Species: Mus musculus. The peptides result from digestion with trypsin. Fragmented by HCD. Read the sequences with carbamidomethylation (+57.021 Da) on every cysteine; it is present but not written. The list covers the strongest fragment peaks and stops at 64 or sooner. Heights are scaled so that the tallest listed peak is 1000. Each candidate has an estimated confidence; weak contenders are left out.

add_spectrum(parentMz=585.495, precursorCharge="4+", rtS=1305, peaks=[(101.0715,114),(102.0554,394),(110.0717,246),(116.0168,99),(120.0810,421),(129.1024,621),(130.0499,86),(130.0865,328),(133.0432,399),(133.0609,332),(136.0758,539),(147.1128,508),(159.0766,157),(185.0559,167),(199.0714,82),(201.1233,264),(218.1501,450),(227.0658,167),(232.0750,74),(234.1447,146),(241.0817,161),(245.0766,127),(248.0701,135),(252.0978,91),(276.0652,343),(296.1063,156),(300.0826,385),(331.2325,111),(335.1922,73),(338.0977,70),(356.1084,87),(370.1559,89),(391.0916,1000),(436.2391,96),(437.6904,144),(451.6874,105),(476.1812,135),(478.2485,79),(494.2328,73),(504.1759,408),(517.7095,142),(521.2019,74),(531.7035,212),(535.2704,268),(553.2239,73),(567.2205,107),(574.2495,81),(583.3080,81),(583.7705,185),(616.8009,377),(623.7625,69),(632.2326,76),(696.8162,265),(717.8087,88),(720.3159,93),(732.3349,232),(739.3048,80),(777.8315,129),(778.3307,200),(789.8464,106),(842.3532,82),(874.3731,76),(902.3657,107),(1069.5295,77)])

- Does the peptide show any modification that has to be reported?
  No, none.

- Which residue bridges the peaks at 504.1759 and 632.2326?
  Delta = 128.0567; match: glutamine (Q) (residue mass 128.0586).

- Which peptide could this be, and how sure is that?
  {"DCDLQEDACYNCGRGGHIAK": "99%"}

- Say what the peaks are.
  - b3, 391.0916
- y1-H2O, 129.1024
- immonium Y, 136.0758
- y1, 147.1128
- y2, 218.1501
- b4, 504.1759
- immonium C(cam), 133.0432
- immonium E, 102.0554
- y11^2+, 616.8009
- b2, 276.0652
- y1-NH3, 130.0865
- y10^2+, 535.2704
- y12^2+, 696.8162
- y2-NH3, 201.1233
- immonium H, 110.0717
- y13^2+, 732.3349
- int. ED-H2O, 227.0658
- a2, 248.0701
- a4, 476.1812
- int. ED, 245.0766
- immonium Q, 101.0715
- y3, 331.2325
- y14^2+, 789.8464
- y9^2+, 478.2485
- y10, 1069.5295
- b5, 632.2326
- int. AC, 232.0750